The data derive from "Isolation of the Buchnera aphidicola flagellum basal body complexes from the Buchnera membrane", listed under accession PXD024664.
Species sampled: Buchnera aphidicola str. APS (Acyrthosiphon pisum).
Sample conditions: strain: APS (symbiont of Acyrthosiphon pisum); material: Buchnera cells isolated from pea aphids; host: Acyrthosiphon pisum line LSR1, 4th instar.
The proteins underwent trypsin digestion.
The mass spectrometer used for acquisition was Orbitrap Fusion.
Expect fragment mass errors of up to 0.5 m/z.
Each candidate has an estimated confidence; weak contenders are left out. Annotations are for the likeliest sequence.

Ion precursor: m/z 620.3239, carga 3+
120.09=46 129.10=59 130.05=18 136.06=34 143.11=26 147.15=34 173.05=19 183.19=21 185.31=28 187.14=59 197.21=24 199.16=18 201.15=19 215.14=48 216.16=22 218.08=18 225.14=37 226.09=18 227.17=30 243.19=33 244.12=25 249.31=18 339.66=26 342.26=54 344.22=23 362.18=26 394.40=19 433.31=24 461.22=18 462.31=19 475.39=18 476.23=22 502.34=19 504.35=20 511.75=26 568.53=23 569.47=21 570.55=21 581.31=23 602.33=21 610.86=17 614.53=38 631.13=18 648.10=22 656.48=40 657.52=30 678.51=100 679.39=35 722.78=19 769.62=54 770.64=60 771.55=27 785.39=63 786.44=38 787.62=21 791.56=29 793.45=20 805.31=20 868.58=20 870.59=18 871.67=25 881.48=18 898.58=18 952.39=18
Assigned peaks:
* 147.15 = y1 +K
* 218.08 = y2 +A
* 581.31 = y5 +TYV
* 678.51 = y6 +P
* 791.56 = y7 +L
* 648.10 = y11++
* 129.10 = y1-H2O
* 201.15 = y2-NH3
* 462.31 = y4-H2O
* 227.17 = b2-NH3
* 805.31 = b7-NH3
* 614.53 = precursor-H2O+++
* 120.09 = imm F
* 136.06 = imm Y
* 679.39 = y6 isotope
Call: QDASYKEFVLPTYVAK, probability 98%
PTMs: none; Molecular formula: C87H131N19O26; Error: -0.7 ppm; Backbone bonds with an ion: 6 of 15; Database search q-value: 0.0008; Protein: Transketolase (tkt, P57195); Precursor neutral mass: 1857.950 Da